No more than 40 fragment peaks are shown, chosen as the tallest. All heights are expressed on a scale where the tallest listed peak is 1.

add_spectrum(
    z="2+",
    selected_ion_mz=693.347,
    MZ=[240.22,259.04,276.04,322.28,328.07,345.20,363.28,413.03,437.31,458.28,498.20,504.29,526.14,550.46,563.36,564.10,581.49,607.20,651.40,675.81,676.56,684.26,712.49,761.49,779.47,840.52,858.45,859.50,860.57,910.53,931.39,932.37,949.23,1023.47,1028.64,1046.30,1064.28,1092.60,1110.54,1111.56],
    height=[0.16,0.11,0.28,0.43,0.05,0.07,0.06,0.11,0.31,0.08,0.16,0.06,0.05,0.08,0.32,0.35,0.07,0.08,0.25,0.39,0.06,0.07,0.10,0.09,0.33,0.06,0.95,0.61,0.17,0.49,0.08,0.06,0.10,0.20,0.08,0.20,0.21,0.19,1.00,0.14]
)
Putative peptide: FQSLMQTLDFR
ID confidence: high
Modifications: none
Theoretical neutral mass: 1384.6809 Da
Peak labels: 322.28 (y2) | 437.31 (y3) | 550.46 (y4) | 651.40 (y5) | 779.47 (y6) | 910.53 (y7) | 1023.47 (y8) | 1110.54 (y9) | 276.04 (b2) | 363.28 (b3) | 607.20 (b5) | 1064.28 (b9) | 761.49 (y6-18) | 1092.60 (y9-18) | 259.04 (b2-17) | 345.20 (b3-18) | 458.28 (b4-18) | 931.39 (b8-18) | 684.26 (p-18(2+)) | 1111.56 (y9 M+1)

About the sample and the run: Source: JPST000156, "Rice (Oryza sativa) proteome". Sample from Oryza sativa. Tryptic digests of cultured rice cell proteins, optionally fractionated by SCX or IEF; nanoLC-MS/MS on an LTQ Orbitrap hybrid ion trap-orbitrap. enzyme=trypsin. Run on LTQ Orbitrap. Fragment m/z values are accurate only to about 0.5.